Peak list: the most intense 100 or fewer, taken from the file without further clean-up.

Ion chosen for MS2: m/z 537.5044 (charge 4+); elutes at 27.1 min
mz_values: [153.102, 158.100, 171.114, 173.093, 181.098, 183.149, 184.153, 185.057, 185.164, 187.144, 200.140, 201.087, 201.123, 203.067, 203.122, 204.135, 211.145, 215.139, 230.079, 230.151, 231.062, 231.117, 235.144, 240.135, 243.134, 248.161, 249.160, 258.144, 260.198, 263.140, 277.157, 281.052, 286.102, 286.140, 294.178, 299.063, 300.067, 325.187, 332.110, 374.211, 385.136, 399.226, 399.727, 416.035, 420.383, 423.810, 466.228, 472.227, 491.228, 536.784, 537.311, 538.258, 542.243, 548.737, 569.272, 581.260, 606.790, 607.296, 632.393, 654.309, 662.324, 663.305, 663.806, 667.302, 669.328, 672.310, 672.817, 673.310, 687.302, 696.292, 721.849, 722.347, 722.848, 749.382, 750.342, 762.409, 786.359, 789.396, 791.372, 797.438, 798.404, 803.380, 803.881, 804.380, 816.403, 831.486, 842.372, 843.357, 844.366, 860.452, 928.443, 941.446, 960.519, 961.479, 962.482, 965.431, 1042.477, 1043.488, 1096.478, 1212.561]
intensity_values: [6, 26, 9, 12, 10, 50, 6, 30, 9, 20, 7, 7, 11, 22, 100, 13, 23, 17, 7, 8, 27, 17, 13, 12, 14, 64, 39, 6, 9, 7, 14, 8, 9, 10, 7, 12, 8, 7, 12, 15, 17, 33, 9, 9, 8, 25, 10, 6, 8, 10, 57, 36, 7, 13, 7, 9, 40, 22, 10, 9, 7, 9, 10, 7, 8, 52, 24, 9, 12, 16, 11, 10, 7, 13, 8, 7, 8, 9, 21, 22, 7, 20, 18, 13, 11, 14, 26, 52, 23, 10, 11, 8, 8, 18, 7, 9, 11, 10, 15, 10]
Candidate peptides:
1) DDTPIYVMGINHHQYDTK | 99%
Molecular formula: C94H139N25O31S | Calculated mass: 2145.9790 Da | Matched intensity: 31% | Bond coverage: 11 of 17 | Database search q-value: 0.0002 | Precursor neutral mass: 2145.988 Da | Order not shown by the fragments: P4-I5, G9-I10, Q14-D16, T17-K18
Peak annotations: y2 at 248.161, y5 at 654.309, y6 at 791.372, y7 at 928.443, y8 at 1042.477, y10 at 1212.561, y10++ at 606.790, y11++ at 672.310, y12++ at 721.849, y13++ at 803.380, b2 at 231.062, b3 at 332.110, b5 at 542.243, y2-H2O at 230.151, y3-H2O++ at 173.093, y9-H2O++ at 569.272, y11-H2O++ at 663.305, y11-NH3++ at 663.806, b6-H2O at 687.302, b7-H2O at 786.359, a2 at 203.067, int(PIY) at 374.211, y10++ isotope at 607.296, y11++ isotope at 672.817, y12++ isotope at 722.347, y12++ 2nd isotope at 722.848, y13++ isotope at 803.881, y13++ 2nd isotope at 804.380, y8 isotope at 1043.488

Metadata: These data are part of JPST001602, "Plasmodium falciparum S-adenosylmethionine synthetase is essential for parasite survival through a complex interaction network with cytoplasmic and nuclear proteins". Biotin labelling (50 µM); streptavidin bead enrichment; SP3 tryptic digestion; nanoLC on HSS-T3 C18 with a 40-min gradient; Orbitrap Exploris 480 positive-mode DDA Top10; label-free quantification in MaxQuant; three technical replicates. Experimental condition: organism: Plasmodium falciparum; strain: NF54; extract: streptavidin pull-down of biotinylated proteins; method: nanoLC-MS/MS Orbitrap Exploris 480 DDA positive mode. Proteins were subjected to digestion with trypsin. Fragment ions were generated by HCD.